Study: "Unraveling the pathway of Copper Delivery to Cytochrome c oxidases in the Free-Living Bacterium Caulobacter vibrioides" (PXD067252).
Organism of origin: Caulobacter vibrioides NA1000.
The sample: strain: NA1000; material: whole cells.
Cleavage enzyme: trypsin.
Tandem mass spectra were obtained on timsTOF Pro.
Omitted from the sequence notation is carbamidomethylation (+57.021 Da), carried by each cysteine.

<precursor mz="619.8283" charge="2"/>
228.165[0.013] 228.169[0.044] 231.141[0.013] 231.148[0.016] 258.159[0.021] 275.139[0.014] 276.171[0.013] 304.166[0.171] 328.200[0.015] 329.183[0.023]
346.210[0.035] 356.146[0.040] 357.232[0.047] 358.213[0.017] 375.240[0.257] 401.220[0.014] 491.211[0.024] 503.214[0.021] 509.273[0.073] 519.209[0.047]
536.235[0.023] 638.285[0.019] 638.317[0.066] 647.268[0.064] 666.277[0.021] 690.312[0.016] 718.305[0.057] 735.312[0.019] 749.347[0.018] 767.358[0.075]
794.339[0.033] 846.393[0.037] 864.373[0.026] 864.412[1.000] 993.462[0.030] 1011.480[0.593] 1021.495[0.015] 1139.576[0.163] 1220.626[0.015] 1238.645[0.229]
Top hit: VKFPEEYQAK
Conf.: firm, 99%
PTMs: none
Elemental formula: C58H87N13O17
Calculated monoisotopic mass: 1237.6343 Da
Share of listed intensity explained: 87%
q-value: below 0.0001
Residues the ladder does not order: A9-K10
Explained peaks: y3 (346.210) | y4 (509.273) | y5 (638.317) | y6 (767.358) | y7 (864.412) | y8 (1011.480) | y9 (1139.576) | b2 (228.169) | b3 (375.240) | b8 (1021.495) | y3-H2O (328.200) | y3-NH3 (329.183) | y6-H2O (749.347) | y7-H2O (846.393) | y8-H2O (993.462) | b3-H2O (357.232) | b3-NH3 (358.213) | p (1238.645) | internal-KF (276.171) | internal-PEE (356.146) | internal-FPEE (503.214) | internal-PEEY (519.209) | internal-PEEYQ (647.268) | internal-PEEYQA (718.305)